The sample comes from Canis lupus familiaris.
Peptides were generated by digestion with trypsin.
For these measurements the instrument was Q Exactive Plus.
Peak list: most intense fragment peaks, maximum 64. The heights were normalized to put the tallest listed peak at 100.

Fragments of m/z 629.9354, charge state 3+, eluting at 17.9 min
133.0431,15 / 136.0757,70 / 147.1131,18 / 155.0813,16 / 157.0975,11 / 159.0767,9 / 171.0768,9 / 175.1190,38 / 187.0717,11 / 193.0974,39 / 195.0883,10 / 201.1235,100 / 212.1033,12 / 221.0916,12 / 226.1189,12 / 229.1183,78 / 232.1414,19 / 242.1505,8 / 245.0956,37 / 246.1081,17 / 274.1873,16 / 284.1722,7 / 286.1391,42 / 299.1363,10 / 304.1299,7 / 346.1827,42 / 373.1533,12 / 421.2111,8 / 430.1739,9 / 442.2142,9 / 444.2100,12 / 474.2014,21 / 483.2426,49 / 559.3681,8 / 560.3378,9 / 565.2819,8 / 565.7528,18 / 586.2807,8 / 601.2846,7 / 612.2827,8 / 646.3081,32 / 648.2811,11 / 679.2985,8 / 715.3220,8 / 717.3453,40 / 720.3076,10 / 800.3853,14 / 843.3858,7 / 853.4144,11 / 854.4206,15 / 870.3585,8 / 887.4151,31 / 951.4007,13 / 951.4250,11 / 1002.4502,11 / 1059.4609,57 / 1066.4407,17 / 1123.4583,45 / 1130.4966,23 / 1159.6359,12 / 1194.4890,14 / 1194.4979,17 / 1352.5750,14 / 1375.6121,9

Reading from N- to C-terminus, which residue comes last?
Residue: arginine (R).

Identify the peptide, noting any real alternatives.
VEGYSGTAGDSM(ox)AYHNGR
P(correct): 99%

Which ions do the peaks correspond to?
201.1235  a2
229.1183  b2
136.0757  Imm-Y
1059.4609  y10-CH4SO
483.2426  y4
1123.4583  y10
286.1391  b3
346.1827  y3
717.3453  y6
193.0974  int. GY-CO
175.1190  y1
646.3081  y5
887.4151  y8-CH4SO
1130.4966  y11-CH4SO
232.1414  y2
246.1081  int. SGT
1194.4979  y11
1066.4407  y9
1352.5750  y13
800.3853  y7-CH4SO
951.4007  y8
221.0916  int. GY
187.0717  int. EG
648.2811  y12^2
720.3076  y14^2
159.0767  int. GT